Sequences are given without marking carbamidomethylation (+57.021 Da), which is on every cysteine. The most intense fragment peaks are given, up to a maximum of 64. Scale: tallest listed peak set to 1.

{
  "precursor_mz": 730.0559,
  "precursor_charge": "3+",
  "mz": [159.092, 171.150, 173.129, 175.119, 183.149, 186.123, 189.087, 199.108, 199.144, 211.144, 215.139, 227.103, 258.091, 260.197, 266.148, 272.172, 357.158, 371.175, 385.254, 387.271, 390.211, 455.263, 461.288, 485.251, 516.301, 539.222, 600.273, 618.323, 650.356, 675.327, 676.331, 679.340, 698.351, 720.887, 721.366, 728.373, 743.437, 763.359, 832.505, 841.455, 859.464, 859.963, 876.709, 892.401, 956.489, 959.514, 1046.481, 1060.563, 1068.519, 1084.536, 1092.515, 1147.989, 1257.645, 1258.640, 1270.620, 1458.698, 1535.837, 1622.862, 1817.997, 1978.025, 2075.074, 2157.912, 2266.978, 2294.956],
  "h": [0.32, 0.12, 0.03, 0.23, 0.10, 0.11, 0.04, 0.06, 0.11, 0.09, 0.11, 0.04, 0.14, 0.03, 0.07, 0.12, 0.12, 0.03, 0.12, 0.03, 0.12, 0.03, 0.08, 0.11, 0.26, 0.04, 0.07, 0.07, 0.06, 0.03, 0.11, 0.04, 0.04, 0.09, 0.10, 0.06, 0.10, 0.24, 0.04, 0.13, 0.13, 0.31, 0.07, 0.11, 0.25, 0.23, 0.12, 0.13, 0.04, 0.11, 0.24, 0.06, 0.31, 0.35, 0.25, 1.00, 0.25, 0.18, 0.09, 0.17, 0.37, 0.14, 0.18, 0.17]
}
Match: IPCVPLLHPATQ(+0.98)EILDSQR (0.85)
Modified residues: deamidation on Q12
Elemental formula: C96H158N26O30S
Calculated monoisotopic mass: 2187.1358 Da
Precursor error: +4.6 ppm
Explained intensity: 24%
Backbone bonds with an ion: 9 of 18
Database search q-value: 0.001
Protein match: Uncharacterized protein (NEMVEDRAFT_v1g174268, A7STU0)
Residues: 11-29
Protein's organism: Nematostella vectensis
Observed mass: 2187.146 Da
Assignments: 175.119 [y1] | 183.149 [a2] | 211.144 [b2] | 357.158 [int(PCV)] | 371.175 [b3] | 390.211 [y3] | 461.288 [int(PLLH)] | 618.323 [y5] | 698.351 [y12++] | 859.963 [y15++] | 1258.640 [y11] | 1817.997 [y16] | 1978.025 [y17] | 2075.074 [y18]

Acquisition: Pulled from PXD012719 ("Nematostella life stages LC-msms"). Derived from Nematostella vectensis. Cleaved with trypsin. Data acquired on Q Exactive. Charge deconvolution was applied to those fragments whose charge was readable.